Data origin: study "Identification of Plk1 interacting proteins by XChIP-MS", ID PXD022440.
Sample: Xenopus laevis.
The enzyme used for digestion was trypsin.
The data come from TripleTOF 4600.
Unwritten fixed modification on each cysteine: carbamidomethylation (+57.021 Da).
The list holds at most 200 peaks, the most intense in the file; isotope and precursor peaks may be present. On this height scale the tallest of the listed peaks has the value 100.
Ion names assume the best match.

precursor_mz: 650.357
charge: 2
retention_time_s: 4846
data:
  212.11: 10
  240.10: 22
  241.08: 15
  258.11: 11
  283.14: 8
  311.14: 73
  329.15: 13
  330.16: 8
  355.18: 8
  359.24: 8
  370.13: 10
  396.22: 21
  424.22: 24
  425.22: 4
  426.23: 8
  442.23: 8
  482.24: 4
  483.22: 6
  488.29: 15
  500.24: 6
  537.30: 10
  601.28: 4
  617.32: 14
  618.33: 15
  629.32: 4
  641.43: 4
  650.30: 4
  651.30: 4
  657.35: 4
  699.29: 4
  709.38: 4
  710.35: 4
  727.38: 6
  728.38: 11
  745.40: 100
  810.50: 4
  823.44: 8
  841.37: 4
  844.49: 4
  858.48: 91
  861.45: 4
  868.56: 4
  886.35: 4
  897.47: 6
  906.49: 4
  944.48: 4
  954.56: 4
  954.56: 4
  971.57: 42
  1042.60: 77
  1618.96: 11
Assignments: y3 +LAR at 359.24 | y4 +E at 488.29 | y5 +E at 617.32 | y6 +Q at 745.40 | y7 +I at 858.48 | y8 +L at 971.57 | y9 +A at 1042.60 | b2 +EQ at 258.11 | b3 +A at 329.15 | y6-H2O at 727.38 | y6-NH3 at 728.38 | b2-H2O at 240.10 | b2-NH3 at 241.08 | b3-H2O at 311.14 | b4-H2O at 424.22 | int(IQEE) at 500.24 | b4-H2O 13C at 425.22
Sequence: EQALIQEELAR - very strong, 99%
Mods: none
Chemical formula: C55H94N16O20
Monoisotopic mass: 1298.6830 Da
Explained intensity: 72%
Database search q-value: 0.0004
Neutral mass: 1298.699 Da